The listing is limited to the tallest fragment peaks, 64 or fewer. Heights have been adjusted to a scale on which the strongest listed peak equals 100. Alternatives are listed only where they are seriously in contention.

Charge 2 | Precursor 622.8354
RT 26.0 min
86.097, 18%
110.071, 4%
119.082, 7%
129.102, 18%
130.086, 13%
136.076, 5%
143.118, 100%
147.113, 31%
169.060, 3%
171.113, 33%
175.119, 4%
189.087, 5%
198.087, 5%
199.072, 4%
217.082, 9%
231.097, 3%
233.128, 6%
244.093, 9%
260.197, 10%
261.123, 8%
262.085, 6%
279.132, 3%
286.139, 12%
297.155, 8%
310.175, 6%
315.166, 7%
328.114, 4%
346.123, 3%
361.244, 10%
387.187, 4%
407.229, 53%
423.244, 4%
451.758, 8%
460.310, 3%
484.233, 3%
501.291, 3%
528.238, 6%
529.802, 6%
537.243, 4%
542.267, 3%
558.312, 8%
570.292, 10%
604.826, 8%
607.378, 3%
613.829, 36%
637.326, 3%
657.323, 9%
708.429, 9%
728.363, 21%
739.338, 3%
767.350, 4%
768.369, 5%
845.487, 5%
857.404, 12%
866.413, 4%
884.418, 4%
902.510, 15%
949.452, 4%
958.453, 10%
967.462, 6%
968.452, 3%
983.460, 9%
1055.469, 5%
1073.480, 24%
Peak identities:
mz,ion
147.113,y1+
260.197,y2+
361.244,y3+
460.310,y4+
607.378,y5+
708.429,y6+
845.487,y7+
423.244,y7++
902.510,y8+
451.758,y8++
501.291,y9++
529.802,y10++
558.312,y11++
244.093,b3+
537.243,b6+
884.418,b9+
129.102,y1-H2O+
130.086,y1-NH3+
169.060,b2-H2O+
767.350,b8-H2O+
866.413,b9-H2O+
967.462,b10-H2O+
484.233,b10-H2O++
613.829,precursor-H2O++
86.097,L/I immonium
110.071,H immonium
ID: EGGVGHTFVTLK
Chance of being right: 0.99
Mods: none
Calculated monoisotopic mass: 1243.6561 Da
Error: +0.1 ppm
Bonds covered: 11 of 11
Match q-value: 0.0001
Protein's organism: Psylliodes chrysocephalus
Residues the ladder does not order: none
Another precursor seems to contribute: GIDTEASYPYK, 2+, precursor 622.30. Ions: b2+ 171.113, b3+ 286.139, y2+ 310.175, b4+ 387.187, y3+ 407.229, y4+ 570.292, y5+ 657.323, y6+ 728.363, y7+ 857.404, y8+ 958.453, y9+ 1073.480

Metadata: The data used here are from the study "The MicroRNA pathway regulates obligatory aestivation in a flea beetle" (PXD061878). This one is from Psylliodes chrysocephalus. Digestion enzyme: trypsin. Recorded with HCD fragmentation (instrument: Q Exactive).